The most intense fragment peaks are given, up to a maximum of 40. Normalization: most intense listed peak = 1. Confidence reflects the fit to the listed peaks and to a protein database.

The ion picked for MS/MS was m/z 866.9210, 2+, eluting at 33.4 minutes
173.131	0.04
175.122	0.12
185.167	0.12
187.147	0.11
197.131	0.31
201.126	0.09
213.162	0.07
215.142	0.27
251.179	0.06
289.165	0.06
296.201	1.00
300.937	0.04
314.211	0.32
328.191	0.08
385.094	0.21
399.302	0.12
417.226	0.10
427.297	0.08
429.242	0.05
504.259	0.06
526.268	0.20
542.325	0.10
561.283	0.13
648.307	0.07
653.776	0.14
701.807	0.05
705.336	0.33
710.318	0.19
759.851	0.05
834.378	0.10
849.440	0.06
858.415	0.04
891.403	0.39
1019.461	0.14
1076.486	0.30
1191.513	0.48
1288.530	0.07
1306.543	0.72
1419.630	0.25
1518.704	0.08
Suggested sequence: ITVIDN[+0.9840]GQGEGSGSGANR
ID confidence: 99%
Mods: deamidation on N6; Mass error: +14.5 ppm; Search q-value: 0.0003; Source protein: Flotillin family protein (RAK27_01055, A0AAW9JY12); Residues: 421-438; Precursor neutral mass: 1731.827 Da; Residues whose order the peaks leave open: I1-T2, G11-S12, G15-A16
Assigned peaks:
173.131	0.04 (int TV-CO)
175.122	0.12 (y1)
185.167	0.12 (int VI-CO)
187.147	0.11 (a2)
197.131	0.31 (b2-H2O)
201.126	0.09 (int TV)
213.162	0.07 (int VI)
215.142	0.27 (b2)
251.179	0.06 (?)
289.165	0.06 (y2)
296.201	1.00 (b3-H2O)
300.937	0.04 (?)
314.211	0.32 (b3)
328.191	0.08 (int VID)
385.094	0.21 (?)
399.302	0.12 (a4)
417.226	0.10 (y4)
427.297	0.08 (b4)
429.242	0.05 (int TVID)
504.259	0.06 (y5)
526.268	0.20 (?)
542.325	0.10 (b5)
561.283	0.13 (y6)
648.307	0.07 (?)
653.776	0.14 (y14++)
701.807	0.05 (y15-NH3++)
705.336	0.33 (y8)
710.318	0.19 (y15++)
759.851	0.05 (y16++)
834.378	0.10 (y9)
849.440	0.06 (?)
858.415	0.04 (?)
891.403	0.39 (y10)
1019.461	0.14 (y11)
1076.486	0.30 (y12)
1191.513	0.48 (y13)
1288.530	0.07 (y14-H2O)
1306.543	0.72 (y14)
1419.630	0.25 (y15)
1518.704	0.08 (y16)

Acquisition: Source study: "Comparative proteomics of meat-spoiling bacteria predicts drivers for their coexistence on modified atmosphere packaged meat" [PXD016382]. Sample details: material: bacterial cells; medium: meat simulation medium; time: exponential growth phase. The protease here was trypsin. These are HCD spectra acquired on Q Exactive HF-X.